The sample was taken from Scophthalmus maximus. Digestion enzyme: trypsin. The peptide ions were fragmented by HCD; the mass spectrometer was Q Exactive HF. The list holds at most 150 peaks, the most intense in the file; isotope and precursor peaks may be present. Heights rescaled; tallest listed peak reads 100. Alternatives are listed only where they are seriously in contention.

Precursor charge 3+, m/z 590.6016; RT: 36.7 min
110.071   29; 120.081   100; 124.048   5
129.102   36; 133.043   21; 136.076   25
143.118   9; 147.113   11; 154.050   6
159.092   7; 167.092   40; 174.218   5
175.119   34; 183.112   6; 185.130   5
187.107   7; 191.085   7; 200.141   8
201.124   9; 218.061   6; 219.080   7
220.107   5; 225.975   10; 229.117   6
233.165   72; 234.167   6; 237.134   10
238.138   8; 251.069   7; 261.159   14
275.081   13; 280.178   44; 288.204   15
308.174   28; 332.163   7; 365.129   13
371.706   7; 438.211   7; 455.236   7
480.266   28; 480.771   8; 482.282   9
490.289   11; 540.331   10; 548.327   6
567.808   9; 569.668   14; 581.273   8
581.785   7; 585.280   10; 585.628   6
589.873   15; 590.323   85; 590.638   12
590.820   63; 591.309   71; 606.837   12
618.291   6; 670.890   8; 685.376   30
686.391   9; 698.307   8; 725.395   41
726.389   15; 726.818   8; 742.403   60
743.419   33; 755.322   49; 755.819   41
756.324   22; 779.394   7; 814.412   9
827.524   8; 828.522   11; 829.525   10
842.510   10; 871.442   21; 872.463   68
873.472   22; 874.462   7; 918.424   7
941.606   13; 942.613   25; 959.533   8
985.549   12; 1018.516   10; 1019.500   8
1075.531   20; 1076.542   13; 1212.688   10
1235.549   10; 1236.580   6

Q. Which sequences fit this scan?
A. FIGGC(+57.02)C(+57.02)GFEPYH(+57.02)IR (0.90)

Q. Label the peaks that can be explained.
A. 175.119 y1+ | 288.204 y2+ | 482.282 y3+ | 742.403 y5+ | 371.706 y5++ | 871.442 y6+ | 1018.516 y7+ | 1075.531 y8+ | 1235.549 y9+ | 618.291 y9++ | 698.307 y10++ | 726.818 y11++ | 755.322 y12++ | 261.159 b2+ | 233.165 a2+ | 275.081 internal-GGC(+57.02) | 365.129 internal-C(+57.02)GF | 110.071 imm. H | 120.081 imm. F | 133.043 imm. C(cam) | 136.076 imm. Y | 234.167 a2+ M+1 | 755.819 y12++ M+1 | 756.324 y12++ M+2 | 1076.542 y8+ M+1

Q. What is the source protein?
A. Hcy-binding domain-containing protein (F2P81_014124, A0A6A4SPI2), residues 288 to 301; it is shared, with other genes numbering 3.

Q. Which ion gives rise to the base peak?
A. The signal at m/z 120.081 corresponds to imm. F, namely the immonium ion of phenylalanine.

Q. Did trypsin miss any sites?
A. No, none.

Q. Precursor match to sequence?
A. Error +0.9 ppm vs. calculated m/z 590.6011.